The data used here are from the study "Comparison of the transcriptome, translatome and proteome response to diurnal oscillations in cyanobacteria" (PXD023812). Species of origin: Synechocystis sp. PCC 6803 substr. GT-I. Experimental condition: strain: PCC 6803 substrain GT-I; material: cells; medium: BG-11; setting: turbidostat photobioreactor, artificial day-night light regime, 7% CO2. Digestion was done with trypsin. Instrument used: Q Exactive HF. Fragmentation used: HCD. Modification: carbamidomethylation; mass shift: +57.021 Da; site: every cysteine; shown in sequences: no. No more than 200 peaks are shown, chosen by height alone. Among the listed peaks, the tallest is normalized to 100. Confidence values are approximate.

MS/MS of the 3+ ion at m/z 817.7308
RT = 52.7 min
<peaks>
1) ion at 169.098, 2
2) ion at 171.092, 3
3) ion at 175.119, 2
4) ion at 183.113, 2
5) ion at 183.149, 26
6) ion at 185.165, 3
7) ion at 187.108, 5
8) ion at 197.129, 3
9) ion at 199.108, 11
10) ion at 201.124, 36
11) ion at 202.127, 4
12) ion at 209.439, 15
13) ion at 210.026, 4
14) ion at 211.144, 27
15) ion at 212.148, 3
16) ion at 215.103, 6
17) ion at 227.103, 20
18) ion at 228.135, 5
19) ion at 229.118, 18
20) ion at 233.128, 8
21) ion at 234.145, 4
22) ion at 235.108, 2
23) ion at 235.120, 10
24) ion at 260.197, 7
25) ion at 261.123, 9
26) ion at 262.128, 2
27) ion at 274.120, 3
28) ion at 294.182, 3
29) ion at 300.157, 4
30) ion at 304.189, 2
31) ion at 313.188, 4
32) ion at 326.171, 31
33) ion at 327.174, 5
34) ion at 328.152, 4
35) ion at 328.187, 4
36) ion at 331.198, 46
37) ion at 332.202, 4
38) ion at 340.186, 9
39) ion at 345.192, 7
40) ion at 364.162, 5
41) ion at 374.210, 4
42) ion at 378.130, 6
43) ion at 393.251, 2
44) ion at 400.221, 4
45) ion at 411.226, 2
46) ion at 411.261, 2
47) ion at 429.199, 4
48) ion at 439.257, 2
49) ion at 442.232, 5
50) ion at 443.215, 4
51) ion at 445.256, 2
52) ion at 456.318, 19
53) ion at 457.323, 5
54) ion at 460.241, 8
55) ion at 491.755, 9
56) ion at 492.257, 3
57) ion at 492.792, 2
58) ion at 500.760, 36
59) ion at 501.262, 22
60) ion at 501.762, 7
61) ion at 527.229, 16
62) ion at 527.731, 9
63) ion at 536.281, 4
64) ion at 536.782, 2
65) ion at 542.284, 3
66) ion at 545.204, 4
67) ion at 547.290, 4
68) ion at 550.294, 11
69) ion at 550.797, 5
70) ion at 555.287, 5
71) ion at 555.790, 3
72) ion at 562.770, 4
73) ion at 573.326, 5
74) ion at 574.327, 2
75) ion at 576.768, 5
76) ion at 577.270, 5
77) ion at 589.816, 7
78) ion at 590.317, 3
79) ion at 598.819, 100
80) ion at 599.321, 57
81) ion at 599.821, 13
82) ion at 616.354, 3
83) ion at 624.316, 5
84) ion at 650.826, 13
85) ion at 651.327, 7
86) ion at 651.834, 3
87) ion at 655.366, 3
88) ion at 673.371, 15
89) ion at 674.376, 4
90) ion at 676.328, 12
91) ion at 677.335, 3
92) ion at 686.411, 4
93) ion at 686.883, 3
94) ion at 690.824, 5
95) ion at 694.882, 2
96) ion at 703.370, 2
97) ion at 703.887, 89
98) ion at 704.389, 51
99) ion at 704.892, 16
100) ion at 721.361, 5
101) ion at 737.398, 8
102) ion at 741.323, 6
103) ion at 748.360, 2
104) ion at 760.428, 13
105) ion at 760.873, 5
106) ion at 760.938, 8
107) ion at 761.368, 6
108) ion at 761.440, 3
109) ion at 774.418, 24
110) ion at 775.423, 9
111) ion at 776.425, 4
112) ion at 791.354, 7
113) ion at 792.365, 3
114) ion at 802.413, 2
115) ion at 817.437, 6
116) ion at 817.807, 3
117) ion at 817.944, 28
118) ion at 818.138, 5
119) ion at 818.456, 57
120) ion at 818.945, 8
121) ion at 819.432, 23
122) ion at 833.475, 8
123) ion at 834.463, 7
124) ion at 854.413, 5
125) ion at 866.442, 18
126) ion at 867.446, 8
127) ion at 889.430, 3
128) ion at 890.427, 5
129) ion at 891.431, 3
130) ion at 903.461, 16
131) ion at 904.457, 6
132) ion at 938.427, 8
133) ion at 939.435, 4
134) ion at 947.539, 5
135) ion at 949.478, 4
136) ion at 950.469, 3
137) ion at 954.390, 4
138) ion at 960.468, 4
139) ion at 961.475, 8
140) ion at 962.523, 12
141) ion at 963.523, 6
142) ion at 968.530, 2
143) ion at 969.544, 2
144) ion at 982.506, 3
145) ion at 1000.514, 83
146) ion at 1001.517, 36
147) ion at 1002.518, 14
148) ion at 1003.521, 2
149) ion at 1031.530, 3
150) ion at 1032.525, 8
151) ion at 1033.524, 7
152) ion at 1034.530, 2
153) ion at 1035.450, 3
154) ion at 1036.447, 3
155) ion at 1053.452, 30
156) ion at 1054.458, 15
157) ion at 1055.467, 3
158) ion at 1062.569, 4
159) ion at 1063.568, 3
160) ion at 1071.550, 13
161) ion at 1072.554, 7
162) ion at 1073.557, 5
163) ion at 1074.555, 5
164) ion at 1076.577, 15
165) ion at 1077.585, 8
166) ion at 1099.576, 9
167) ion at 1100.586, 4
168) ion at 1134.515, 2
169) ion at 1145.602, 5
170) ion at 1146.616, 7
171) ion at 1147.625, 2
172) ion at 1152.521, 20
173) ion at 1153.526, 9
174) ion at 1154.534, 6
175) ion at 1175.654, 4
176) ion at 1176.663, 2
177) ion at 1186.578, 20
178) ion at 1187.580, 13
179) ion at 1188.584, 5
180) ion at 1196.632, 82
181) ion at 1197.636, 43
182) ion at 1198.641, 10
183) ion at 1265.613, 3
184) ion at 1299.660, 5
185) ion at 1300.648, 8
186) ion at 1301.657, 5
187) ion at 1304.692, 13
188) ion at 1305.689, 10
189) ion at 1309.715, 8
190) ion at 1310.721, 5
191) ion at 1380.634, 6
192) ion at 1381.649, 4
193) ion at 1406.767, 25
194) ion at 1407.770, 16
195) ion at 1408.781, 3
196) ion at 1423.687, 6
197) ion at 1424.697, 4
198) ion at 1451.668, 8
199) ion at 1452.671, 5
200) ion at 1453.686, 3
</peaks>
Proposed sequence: VGDKFEN[+0.9840]FDVLDAPETGCPVLK
Probability: 99%
Theoretical neutral mass: 2450.1675 Da
Mass error: +1.2 ppm
Explained intensity: 31%
Bonds covered: 16 of 21
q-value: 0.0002
Source protein: Slr0001 protein (slr0001, Q55660)
Location: 90-111
What each peak is:
260.197: y2+
300.157: internal LDA
328.152: internal PET
328.187: internal DVL
378.130: internal N[+0.9840]FD
400.221: b4+
443.215: internal DVLD
456.318: y4+
457.323: y4+ isotope
491.755: y9-H2O++
492.257: y9-H2O++ isotope
500.760: y9++
501.262: y9++ isotope
501.762: y9++ 2nd isotope
527.229: b9++
527.731: b9++ isotope
536.281: y10++
536.782: y10++ isotope
545.204: internal PETGC
547.290: b5+
576.768: b10++
577.270: b10++ isotope
616.354: y5+
673.371: y6+
674.376: y6+ isotope
676.328: b6+
677.335: b6+ isotope
690.824: b12++
774.418: y7+
775.423: y7+ isotope
776.425: y7+ 2nd isotope
791.354: b7+
903.461: y8+
904.457: y8+ isotope
938.427: b8+
939.435: b8+ isotope
982.506: y9-H2O+
1000.514: y9+
1001.517: y9+ isotope
1002.518: y9+ 2nd isotope
1003.521: y9+ 3rd isotope
1035.450: b9-H2O+
1036.447: b9-H2O+ isotope
1053.452: b9+
1054.458: b9+ isotope
1055.467: b9+ 2nd isotope
1071.550: y10+
1072.554: y10+ isotope
1073.557: y10+ 2nd isotope
1074.555: y10+ 3rd isotope
1134.515: b10-H2O+
1152.521: b10+
1153.526: b10+ isotope
1154.534: b10+ 2nd isotope
1186.578: y11+
1187.580: y11+ isotope
1188.584: y11+ 2nd isotope
1265.613: b11+
1299.660: y12+
1380.634: b12+
1381.649: b12+ isotope
1451.668: b13+
1452.671: b13+ isotope
1453.686: b13+ 2nd isotope